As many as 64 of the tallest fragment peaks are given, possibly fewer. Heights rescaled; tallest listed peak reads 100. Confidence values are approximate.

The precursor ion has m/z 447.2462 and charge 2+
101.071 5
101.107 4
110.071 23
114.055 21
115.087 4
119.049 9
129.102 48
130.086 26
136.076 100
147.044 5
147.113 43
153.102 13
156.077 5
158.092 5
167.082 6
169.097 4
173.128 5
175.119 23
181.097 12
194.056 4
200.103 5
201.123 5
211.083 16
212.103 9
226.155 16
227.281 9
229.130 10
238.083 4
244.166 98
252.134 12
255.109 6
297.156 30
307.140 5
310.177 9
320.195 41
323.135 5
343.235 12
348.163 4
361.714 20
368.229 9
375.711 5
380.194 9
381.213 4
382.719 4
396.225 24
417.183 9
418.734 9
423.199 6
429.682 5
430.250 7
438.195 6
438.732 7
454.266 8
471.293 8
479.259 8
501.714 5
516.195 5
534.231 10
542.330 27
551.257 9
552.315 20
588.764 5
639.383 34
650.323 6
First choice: GNT[Dehydrated]PAQVPK (90%)
Precursor mass error: +1.3 ppm; Explained intensity: 60%; Bond coverage: 8 of 8; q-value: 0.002; Observed mass: 892.478 Da; Residues whose order the peaks leave open: none
Annotated peaks:
  101.071 imm. Q
  101.107 imm. K
  129.102 y1-H2O
  130.086 y1-NH3
  147.113 y1
  153.102 internal-T[Dehydrated]P-CO
  169.097 internal-PA
  181.097 internal-T[Dehydrated]P
  200.103 internal-AQ
  226.155 y2-H2O
  238.083 b3-NH3
  244.166 y2
  252.134 internal-T[Dehydrated]PA
  255.109 b3
  297.156 internal-PAQ
  320.195 y6^2
  343.235 y3
  361.714 y7^2
  380.194 internal-T[Dehydrated]PAQ
  396.225 internal-PAQV
  418.734 y8^2
  423.199 b5
  438.732 precursor-NH3^2
  454.266 y4-NH3
  471.293 y4
  534.231 b6-NH3
  542.330 y5
  551.257 b6
  639.383 y6
  650.323 b7

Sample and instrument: Digestion: trypsin. Fragmentation | HCD.